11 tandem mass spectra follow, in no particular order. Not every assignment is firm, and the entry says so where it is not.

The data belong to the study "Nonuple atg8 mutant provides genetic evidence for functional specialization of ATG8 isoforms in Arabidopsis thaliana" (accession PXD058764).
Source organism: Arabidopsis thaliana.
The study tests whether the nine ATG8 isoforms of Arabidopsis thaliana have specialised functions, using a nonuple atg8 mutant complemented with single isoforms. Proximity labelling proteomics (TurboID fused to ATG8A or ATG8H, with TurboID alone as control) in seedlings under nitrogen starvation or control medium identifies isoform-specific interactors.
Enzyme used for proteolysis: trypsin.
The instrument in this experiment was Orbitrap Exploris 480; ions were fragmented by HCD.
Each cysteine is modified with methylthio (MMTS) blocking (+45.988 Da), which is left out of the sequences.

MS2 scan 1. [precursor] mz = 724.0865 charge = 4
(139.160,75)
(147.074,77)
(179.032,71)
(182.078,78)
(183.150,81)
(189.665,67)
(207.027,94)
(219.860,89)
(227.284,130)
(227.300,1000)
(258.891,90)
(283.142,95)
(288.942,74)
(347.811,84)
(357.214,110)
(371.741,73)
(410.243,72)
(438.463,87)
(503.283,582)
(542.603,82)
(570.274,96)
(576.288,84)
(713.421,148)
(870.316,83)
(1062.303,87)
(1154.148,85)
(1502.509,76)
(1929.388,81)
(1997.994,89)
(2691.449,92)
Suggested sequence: GCTPGQLALAWVHHQGDDVCPIPGTTK
Estimated confidence: 60%
Interpreted peaks: 179.032 -> a2+, 207.027 -> b2+, 283.142 -> PGQ internal, 357.214 -> y7++, 503.283 -> y5+, 713.421 -> y7+

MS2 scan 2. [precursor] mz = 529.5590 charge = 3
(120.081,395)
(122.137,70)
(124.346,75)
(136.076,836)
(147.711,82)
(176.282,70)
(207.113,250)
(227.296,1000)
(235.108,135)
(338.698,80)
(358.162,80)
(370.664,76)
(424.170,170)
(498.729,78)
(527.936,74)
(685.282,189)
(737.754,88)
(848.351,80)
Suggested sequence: AYLEDFYNFCQK
Estimated confidence: 90%
Interpreted peaks: 120.081 -> imm(F), 136.076 -> imm(Y), 207.113 -> a2+, 235.108 -> b2+, 358.162 -> LED internal, 424.170 -> y3+, 685.282 -> y5+, 848.351 -> y6+

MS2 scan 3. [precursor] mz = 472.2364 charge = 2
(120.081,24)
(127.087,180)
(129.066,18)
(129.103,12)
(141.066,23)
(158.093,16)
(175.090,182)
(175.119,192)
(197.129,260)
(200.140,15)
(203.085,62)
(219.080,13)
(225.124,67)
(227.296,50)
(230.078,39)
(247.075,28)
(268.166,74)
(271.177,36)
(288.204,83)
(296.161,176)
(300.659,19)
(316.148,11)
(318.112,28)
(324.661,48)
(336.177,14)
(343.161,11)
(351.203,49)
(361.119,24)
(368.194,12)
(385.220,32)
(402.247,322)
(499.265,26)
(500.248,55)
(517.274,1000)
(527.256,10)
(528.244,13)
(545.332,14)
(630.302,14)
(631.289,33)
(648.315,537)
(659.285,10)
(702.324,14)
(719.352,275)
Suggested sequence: (pyro)-QLAMDNIR
Estimated confidence: 99%
Interpreted peaks: 158.093 -> y1-NH3+, 175.090 -> AM-CO internal, 175.119 -> y1+, 197.129 -> a2+, 203.085 -> AM internal, 219.080 -> MD-CO internal, 225.124 -> b2+, 230.078 -> DN internal, 247.075 -> MD internal, 268.166 -> a3+, 271.177 -> y2-NH3+, 288.204 -> y2+, 296.161 -> b3+, 316.148 -> y5-NH3++, 318.112 -> AMD internal, 324.661 -> y5++, 343.161 -> DNI internal, 361.119 -> MDN internal, 385.220 -> y3-NH3+, 402.247 -> y3+, 499.265 -> y4-H2O+, 500.248 -> y4-NH3+, 517.274 -> y4+, 630.302 -> y5-H2O+, 631.289 -> y5-NH3+, 648.315 -> y5+, 702.324 -> y6-NH3+, 719.352 -> y6+

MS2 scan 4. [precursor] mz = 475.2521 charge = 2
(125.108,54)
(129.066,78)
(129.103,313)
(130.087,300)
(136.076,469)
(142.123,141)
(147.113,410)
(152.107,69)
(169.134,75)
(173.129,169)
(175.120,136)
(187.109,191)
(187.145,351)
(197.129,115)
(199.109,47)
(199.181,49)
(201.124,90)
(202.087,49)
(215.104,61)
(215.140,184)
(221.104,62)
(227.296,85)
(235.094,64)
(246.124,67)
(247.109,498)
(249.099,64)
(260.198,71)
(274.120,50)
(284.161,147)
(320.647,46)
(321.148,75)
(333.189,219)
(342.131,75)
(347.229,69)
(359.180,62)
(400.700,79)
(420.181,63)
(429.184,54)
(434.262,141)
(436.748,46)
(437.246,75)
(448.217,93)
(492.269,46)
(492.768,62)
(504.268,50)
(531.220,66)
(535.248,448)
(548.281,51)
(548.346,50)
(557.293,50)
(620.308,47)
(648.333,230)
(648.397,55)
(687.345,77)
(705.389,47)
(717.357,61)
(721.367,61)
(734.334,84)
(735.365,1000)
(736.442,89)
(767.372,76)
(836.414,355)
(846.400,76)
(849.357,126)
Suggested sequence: LTSLSDASR
Estimated confidence: 99%
Interpreted peaks: 175.120 -> y1+, 187.145 -> a2+, 197.129 -> b2-H2O+, 215.140 -> b2+, 284.161 -> b3-H2O+, 333.189 -> y3+, 359.180 -> y7-H2O++, 448.217 -> y4+, 535.248 -> y5+, 648.333 -> y6+, 717.357 -> y7-H2O+, 735.365 -> y7+, 836.414 -> y8+

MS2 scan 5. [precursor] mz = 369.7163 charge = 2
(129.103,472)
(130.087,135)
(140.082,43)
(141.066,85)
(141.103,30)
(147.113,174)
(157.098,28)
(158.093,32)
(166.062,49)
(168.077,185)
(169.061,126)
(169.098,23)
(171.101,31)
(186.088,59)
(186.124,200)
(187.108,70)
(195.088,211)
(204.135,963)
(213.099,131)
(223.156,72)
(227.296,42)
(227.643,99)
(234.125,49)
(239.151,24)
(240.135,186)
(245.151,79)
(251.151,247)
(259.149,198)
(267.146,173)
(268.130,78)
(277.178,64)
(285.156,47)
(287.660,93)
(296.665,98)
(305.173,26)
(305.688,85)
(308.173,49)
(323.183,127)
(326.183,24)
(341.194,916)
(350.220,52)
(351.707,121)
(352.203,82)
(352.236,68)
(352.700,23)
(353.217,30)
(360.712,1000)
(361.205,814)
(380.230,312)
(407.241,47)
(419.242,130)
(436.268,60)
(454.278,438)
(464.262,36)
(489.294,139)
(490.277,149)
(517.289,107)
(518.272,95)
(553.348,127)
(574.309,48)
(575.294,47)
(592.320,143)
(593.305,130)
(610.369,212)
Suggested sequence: QGVLHGK
Estimated confidence: 99%
Interpreted peaks: 129.103 -> y1-H2O+, 130.087 -> y1-NH3+, 147.113 -> y1+, 157.098 -> GV internal, 158.093 -> a2+, 168.077 -> b2-H2O+, 169.061 -> b2-NH3+, 186.088 -> b2+, 186.124 -> y2-H2O+, 187.108 -> y2-NH3+, 195.088 -> HG internal, 204.135 -> y2+, 223.156 -> LH-CO internal, 227.643 -> y4++, 251.151 -> LH internal, 259.149 -> b5-H2O++, 267.146 -> b3-H2O+, 268.130 -> b3-NH3+, 277.178 -> y5++, 285.156 -> b3+, 287.660 -> b6-H2O++, 296.665 -> b6++, 305.688 -> y6++, 308.173 -> LHG internal, 323.183 -> y3-H2O+, 341.194 -> y3+, 350.220 -> VLH internal, 360.712 -> precursor-H2O++, 361.205 -> precursor-NH3++, 380.230 -> b4-H2O+, 407.241 -> GVLH internal, 436.268 -> y4-H2O+, 454.278 -> y4+, 517.289 -> b5-H2O+, 518.272 -> b5-NH3+, 553.348 -> y5+, 574.309 -> b6-H2O+, 575.294 -> b6-NH3+, 592.320 -> b6+, 610.369 -> y6+

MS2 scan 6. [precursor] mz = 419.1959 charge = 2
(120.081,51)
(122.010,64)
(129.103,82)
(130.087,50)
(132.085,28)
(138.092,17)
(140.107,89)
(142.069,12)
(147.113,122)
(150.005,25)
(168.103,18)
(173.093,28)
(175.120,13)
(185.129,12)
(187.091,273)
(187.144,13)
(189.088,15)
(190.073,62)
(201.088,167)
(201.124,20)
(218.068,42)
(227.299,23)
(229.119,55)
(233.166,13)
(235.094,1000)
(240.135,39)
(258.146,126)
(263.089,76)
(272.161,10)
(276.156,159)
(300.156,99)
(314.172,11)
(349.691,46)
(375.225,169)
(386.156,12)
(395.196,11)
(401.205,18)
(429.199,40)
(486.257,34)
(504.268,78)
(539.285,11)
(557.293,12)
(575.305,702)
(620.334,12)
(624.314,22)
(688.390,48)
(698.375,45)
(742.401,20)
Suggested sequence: CIAEDIK
Estimated confidence: 99%
Interpreted peaks: 122.010 -> a1+, 129.103 -> y1-H2O+, 130.087 -> y1-NH3+, 147.113 -> y1+, 173.093 -> AE-CO internal, 185.129 -> IA internal, 201.088 -> AE internal, 201.124 -> DI-CO internal, 229.119 -> DI internal, 235.094 -> a2+, 263.089 -> b2+, 314.172 -> IAE internal, 375.225 -> y3+, 429.199 -> IAED internal, 486.257 -> y4-H2O+, 504.268 -> y4+, 557.293 -> y5-H2O+, 575.305 -> y5+, 688.390 -> y6+

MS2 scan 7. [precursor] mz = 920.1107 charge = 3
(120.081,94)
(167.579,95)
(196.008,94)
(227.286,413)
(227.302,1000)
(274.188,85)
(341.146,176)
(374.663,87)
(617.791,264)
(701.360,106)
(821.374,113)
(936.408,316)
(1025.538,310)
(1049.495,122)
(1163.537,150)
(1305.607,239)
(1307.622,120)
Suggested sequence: RYSDALDDLNAAIEADPALSEAYFK
Estimated confidence: 90%
Interpreted peaks: 120.081 -> imm(F), 617.791 -> b11++, 821.374 -> b7+, 936.408 -> b8+, 1025.538 -> y9+, 1049.495 -> b9+, 1163.537 -> b10+, 1305.607 -> b12+

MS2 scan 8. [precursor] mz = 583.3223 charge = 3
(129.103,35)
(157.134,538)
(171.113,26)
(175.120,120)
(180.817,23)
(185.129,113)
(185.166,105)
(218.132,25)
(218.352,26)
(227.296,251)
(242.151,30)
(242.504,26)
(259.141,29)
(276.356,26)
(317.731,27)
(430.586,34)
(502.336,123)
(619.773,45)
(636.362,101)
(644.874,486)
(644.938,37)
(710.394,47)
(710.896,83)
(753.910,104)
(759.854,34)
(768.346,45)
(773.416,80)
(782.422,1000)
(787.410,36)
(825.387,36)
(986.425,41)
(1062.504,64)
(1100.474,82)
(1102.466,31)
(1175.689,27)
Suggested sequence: ALGSMPGVYRVDLLTR
Estimated confidence: 90%
Interpreted peaks: 157.134 -> a2+, 171.113 -> LG internal, 175.120 -> y1+, 185.129 -> b2+, 242.151 -> b3+, 259.141 -> y2-NH3+, 502.336 -> y4+, 636.362 -> y11-NH3++, 644.874 -> y11++, 710.394 -> y12++, 753.910 -> y13++, 773.416 -> y14-H2O++, 782.422 -> y14++

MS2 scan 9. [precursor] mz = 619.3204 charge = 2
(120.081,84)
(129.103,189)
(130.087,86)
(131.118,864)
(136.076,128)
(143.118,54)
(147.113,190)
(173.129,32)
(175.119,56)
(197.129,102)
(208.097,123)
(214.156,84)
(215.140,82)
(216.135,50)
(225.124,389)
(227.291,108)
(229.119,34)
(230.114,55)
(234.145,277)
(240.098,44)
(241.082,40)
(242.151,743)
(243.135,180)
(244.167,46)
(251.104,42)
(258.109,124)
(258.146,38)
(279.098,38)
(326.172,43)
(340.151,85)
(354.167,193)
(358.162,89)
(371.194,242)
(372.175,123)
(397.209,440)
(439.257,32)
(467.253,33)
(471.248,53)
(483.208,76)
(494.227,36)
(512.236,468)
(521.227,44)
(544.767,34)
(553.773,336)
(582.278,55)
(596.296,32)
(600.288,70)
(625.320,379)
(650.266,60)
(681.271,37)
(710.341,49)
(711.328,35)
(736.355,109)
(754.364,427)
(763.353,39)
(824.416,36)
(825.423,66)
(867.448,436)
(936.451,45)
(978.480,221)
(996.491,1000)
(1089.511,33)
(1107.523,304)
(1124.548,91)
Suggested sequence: LQELEIDYSK
Estimated confidence: 99%
Interpreted peaks: 129.103 -> y1-H2O+, 130.087 -> y1-NH3+, 136.076 -> imm(Y), 147.113 -> y1+, 214.156 -> a2+, 215.140 -> EL-CO internal, 216.135 -> y2-H2O+, 225.124 -> b2-NH3+, 229.119 -> ID internal, 230.114 -> QE-CO internal, 234.145 -> y2+, 240.098 -> QE-H2O internal, 242.151 -> b2+, 243.135 -> EL internal, 251.104 -> YS internal, 258.109 -> QE internal, 279.098 -> DY internal, 340.151 -> EID-H2O internal, 354.167 -> b3-NH3+, 358.162 -> EID internal, 371.194 -> b3+, 372.175 -> ELE internal, 397.209 -> y3+, 467.253 -> b4-NH3+, 471.248 -> LEID internal, 494.227 -> y4-H2O+, 512.236 -> y4+, 521.227 -> EIDY internal, 553.773 -> y9-H2O++, 596.296 -> b5-NH3+, 625.320 -> y5+, 736.355 -> y6-H2O+, 754.364 -> y6+, 867.448 -> y7+, 978.480 -> y8-H2O+, 996.491 -> y8+, 1107.523 -> y9-NH3+, 1124.548 -> y9+

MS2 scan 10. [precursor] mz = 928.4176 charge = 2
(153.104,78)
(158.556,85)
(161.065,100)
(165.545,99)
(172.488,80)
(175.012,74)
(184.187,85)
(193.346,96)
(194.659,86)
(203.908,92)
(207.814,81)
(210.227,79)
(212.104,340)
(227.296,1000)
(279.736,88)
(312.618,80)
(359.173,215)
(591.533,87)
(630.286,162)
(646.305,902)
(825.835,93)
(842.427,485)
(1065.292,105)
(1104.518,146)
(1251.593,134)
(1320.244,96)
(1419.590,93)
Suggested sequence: DMPNFFFDPVPGTDEK
Estimated confidence: 90%
Interpreted peaks: 359.173 -> PNF internal, 646.305 -> y6+, 842.427 -> y8+, 1104.518 -> y10+, 1251.593 -> y11+

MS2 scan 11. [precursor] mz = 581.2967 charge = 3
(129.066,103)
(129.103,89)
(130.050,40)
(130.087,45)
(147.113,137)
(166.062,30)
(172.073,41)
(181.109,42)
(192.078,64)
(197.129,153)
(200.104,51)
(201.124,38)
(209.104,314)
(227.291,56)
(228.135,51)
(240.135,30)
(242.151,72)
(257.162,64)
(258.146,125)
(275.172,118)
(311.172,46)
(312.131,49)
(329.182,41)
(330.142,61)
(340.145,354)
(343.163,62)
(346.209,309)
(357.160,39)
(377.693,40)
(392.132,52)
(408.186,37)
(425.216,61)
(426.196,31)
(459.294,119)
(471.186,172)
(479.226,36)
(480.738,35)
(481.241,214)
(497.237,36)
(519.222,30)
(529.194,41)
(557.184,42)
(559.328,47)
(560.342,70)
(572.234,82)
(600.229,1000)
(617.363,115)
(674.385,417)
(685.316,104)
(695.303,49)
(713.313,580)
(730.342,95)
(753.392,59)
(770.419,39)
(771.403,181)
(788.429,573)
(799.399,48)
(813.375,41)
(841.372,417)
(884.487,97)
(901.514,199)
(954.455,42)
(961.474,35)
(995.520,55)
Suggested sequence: AHMMEIQINGGTIAQK
Estimated confidence: 99%
Interpreted peaks: 129.103 -> y1-H2O+, 130.087 -> y1-NH3+, 147.113 -> y1+, 172.073 -> NG internal, 181.109 -> a2+, 200.104 -> AQ internal, 209.104 -> b2+, 228.135 -> IN internal, 242.151 -> IQ internal, 257.162 -> y2-H2O+, 258.146 -> y2-NH3+, 275.172 -> y2+, 329.182 -> y3-NH3+, 330.142 -> NGGT internal, 340.145 -> b3+, 346.209 -> y3+, 357.160 -> b6++, 392.132 -> MME internal, 459.294 -> y4+, 471.186 -> b4+, 529.194 -> HMME internal, 560.342 -> y5+, 572.234 -> a5+, 600.229 -> b5+, 617.363 -> y6+, 674.385 -> y7+, 685.316 -> a6+, 695.303 -> b6-H2O+, 713.313 -> b6+, 770.419 -> y8-H2O+, 771.403 -> y8-NH3+, 788.429 -> y8+, 813.375 -> a7+, 841.372 -> b7+, 884.487 -> y9-NH3+, 901.514 -> y9+, 954.455 -> b8+